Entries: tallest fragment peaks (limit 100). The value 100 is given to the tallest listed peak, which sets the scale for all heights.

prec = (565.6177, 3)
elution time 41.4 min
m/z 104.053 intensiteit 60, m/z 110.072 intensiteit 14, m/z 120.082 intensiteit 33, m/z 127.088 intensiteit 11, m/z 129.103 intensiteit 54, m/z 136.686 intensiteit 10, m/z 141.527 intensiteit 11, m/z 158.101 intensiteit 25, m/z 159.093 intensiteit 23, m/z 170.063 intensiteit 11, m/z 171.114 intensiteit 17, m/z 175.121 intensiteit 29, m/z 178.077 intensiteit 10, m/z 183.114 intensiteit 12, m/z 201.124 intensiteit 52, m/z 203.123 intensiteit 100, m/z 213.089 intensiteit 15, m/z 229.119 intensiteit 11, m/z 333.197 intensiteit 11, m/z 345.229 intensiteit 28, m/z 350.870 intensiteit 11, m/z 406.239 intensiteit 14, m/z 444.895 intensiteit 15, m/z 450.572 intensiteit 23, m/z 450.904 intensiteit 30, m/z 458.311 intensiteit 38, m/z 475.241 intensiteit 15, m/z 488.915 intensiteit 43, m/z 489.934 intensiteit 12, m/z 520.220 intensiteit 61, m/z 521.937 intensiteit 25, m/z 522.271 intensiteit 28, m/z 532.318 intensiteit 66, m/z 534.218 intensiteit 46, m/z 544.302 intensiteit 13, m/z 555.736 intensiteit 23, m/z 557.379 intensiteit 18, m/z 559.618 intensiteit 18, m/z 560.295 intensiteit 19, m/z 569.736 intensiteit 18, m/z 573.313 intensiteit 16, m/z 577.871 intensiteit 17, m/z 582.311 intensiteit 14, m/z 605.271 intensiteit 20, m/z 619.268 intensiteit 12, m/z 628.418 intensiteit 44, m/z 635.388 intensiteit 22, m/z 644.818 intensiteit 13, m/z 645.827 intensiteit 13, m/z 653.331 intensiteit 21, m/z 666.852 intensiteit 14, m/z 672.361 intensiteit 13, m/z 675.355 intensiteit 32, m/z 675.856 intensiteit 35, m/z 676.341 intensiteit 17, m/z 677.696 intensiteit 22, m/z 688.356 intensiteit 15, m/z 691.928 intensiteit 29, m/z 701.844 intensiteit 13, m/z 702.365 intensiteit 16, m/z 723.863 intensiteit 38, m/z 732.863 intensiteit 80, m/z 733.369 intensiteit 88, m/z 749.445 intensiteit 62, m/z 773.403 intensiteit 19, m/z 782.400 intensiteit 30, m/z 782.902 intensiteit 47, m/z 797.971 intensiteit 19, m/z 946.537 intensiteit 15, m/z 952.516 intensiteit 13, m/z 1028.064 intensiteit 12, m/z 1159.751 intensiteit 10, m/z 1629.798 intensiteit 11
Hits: {"MVDWTIPGEAVILGR with a calcium ion in place of two protons (+37.947 Da) (unlocalised)": 0.90}
Protein: CO-methylating acetyl-CoA synthase (DEACI_1304, A0A8S0WGF2) | Precursor neutral mass: 1693.831 Da
Labelled peaks: 104.05 M immonium; 159.09 W immonium; 175.12 y1; 203.12 a2; 345.23 y3; 450.57 y12+++; 450.90 y12+++ 13C; 458.31 y4; 475.24 y9++; 488.92 y13+++; 521.94 y14+++; 522.27 y14+++ 13C; 557.38 y5; 559.62 parent-H2O+++; 573.31 y11-H2O++; 582.31 y11++; 628.42 y6; 675.36 y12++; 675.86 y12++ 13C; 723.86 y13-H2O++; 732.86 y13++; 733.37 y13++ 13C; 773.40 y14-H2O++; 782.40 y14++; 782.90 y14++ 13C

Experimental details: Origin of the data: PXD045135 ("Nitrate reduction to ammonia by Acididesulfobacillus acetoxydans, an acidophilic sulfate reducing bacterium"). Organism(s): Acididesulfobacillus acetoxydans. Conditions of this sample: strain: DSM 29876; material: cells; medium: anoxic basal medium with glycerol and yeast extract; time: mid-exponential phase; treatment: sulfate as electron acceptor (20 mM sulfate). Protease used: trypsin. Fragmentation by HCD; spectra measured on Orbitrap Exploris 480.